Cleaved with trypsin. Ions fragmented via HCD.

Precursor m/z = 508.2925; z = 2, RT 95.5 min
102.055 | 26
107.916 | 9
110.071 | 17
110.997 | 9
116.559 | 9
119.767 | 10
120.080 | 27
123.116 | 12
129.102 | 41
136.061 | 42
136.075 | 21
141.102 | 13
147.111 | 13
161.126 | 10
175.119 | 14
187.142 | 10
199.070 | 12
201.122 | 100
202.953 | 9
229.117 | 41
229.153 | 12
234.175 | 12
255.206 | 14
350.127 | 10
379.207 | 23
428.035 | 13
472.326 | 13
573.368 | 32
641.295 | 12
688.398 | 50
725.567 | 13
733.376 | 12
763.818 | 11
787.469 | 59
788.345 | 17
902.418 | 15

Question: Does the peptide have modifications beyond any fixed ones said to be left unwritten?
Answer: Modifications to report: none.

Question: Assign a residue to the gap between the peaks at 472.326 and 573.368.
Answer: gap=101.042; residue=threonine (T); residue mass=101.048

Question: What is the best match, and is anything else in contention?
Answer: DIVDTLIAR (0.99)

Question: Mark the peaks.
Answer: {"201.122": "a2", "787.469": "y7", "688.398": "y6", "229.117": "b2", "573.368": "y5", "175.119": "y1", "472.326": "y4"}